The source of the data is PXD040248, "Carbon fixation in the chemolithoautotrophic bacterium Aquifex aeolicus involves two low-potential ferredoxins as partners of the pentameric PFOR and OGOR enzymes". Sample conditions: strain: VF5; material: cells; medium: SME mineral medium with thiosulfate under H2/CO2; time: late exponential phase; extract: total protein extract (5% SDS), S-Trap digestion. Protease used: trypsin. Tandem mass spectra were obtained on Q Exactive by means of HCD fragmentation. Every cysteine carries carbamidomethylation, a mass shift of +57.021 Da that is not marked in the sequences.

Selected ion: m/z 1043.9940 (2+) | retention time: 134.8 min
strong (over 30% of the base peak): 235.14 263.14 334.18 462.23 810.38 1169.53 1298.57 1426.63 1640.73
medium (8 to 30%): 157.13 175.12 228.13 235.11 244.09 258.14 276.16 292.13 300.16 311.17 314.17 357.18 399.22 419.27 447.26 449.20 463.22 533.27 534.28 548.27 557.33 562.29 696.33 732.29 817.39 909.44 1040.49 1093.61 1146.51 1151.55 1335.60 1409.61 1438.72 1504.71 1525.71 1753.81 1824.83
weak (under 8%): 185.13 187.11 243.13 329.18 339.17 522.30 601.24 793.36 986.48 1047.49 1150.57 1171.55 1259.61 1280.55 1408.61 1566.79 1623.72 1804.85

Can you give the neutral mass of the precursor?
Result 2085.973 Da; calc: (m/z − 1.00728) × 2.

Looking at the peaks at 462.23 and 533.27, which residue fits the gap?
The spacing comes out at 71.04. That corresponds to alanine (A), residue mass 71.04.

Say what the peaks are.
  276.16 y2+ +EK
  462.23 y3+ +W
  533.27 y4+ +A
  696.33 y5+ +Y
  810.38 y6+ +N
  909.44 y7+ +V
  1040.49 y8+ +M
  1169.53 y9+ +E
  1298.57 y10+ +E
  1426.63 y11+ +Q
  1525.71 y12+ +V
  1640.73 y13+ +D
  1753.81 y14+ +I
  263.14 b2+ +VY
  334.18 b3+ +A
  447.26 b4+ +I
  562.29 b5+ +D
  258.14 y2-H2O+
  1280.55 y10-H2O+
  1408.61 y11-H2O+
  1409.61 y11-NH3+
  1259.61 b11-H2O+
  235.14 a2+
  419.27 a4+
  157.13 internal AI-CO
  185.13 internal AI
  228.13 internal VQ
  235.11 internal YA
  300.16 internal AID
  399.22 internal AIDV
  463.22 internal YAID

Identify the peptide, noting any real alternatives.
VYAIDVQEEMVNYAWEK, near certain
Looks chimeric with: EGGIIETEGPIDISNVMLICPNCNKPTR/3 at m/z 1043.17, with y1+ 175.12, b3+ 244.09, b4+ 357.18, y8+ 986.48, y9+ 1146.51